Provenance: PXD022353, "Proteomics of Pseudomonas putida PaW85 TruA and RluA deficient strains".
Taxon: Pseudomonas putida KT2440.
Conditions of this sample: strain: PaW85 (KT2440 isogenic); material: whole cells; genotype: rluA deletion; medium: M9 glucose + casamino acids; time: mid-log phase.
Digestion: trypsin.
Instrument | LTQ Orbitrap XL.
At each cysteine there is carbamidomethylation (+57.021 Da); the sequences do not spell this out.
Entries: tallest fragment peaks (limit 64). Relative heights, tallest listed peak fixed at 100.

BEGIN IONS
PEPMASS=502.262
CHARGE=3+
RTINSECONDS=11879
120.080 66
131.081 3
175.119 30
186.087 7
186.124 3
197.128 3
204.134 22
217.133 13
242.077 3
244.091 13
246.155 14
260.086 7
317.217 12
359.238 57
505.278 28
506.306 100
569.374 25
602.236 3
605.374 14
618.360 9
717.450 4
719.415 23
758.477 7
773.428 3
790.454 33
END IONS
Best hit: GSDVNEIANVFLAR - secure, 99%
Backbone bonds with an ion: 9 of 13
Protein: Alginate biosynthesis transcriptional regulatory protein AlgB (PP_4696, Q88DX2)
Order not fixed by the main ion series: G1-D3, V4-E6
Peak annotations:
imm. F	120.080
y1	175.119
int(AN)	186.087
b3-H2O	242.077
int(NE)	244.091
y2	246.155
b3	260.086
y3	359.238
y4	506.306
b6	602.236
y5	605.374
y6	719.415
y7-NH3	773.428
y7	790.454